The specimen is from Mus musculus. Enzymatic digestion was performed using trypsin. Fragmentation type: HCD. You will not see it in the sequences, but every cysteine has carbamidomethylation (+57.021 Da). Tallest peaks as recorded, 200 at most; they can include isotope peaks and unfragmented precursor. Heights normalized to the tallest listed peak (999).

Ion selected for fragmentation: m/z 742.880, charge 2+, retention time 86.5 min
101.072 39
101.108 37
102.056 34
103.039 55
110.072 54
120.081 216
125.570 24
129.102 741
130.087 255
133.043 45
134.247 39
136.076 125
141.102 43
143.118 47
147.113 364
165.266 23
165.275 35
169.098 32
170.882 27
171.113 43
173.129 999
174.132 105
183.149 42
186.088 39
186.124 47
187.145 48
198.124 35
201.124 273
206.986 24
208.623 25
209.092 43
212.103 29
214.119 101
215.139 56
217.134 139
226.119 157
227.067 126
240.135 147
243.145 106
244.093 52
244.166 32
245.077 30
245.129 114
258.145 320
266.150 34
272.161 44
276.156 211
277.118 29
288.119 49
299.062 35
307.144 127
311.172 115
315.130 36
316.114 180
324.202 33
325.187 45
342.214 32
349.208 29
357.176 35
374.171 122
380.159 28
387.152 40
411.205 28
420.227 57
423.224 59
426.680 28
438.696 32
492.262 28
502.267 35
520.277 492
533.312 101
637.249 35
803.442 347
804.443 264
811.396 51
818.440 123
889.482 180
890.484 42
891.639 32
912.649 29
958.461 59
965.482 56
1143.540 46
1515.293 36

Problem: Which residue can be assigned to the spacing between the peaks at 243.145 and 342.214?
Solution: gap=99.069; residue=valine (V); residue mass=99.068

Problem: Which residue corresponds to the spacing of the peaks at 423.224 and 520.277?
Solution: The gap comes to 97.053. The residue that fits is proline (P), residue mass 97.053.

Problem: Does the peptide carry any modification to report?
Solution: Modifications to report: none.

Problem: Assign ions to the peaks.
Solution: y1 = 147.11 | y2 = 276.16 | y3 = 423.22 | y4 = 520.28 | y7 = 811.40 | y8 = 958.46 | y10 = 1143.54 | b2 = 243.15 | b3 = 342.21 | b9 = 965.48 | y1-H2O = 129.10 | y1-NH3 = 130.09 | y2-H2O = 258.15 | y4-H2O = 502.27 | b2-NH3 = 226.12 | b3-H2O = 324.20 | b3-NH3 = 325.19 | a1 = 101.11 | internal-PFE = 374.17 | imm Q = 101.07 | imm E = 102.06 | imm F = 120.08

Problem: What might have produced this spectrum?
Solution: KNVGQFSGFPFEK, probability 99%

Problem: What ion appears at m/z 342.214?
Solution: m/z 342.214 is labelled b3, which refers to the first 3 residues (KNV), charge 1+.

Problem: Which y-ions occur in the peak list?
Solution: y1, y2, y3, y4, y7, y8 and y10.